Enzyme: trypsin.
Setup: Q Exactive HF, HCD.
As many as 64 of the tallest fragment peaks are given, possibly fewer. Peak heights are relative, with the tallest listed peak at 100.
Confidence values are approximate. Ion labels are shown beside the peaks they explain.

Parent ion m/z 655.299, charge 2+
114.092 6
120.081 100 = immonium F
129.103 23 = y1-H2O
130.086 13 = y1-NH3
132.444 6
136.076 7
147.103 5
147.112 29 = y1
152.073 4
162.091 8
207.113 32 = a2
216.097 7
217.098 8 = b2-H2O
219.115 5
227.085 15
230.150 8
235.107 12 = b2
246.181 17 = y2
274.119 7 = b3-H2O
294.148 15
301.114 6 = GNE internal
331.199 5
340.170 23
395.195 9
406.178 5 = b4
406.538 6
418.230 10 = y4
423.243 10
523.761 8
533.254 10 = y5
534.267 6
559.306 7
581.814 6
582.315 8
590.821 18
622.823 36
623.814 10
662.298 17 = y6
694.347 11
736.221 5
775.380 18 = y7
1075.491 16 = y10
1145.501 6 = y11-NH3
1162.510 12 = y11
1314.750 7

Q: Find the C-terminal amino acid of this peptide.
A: Lysine, symbol K.

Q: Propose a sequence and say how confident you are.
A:
1. FSGNEIEDGDVK | secure

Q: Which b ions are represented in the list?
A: b2 and b4.

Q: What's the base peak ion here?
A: The ion immonium F gives the peak at m/z 120.081; it corresponds to the immonium ion of phenylalanine.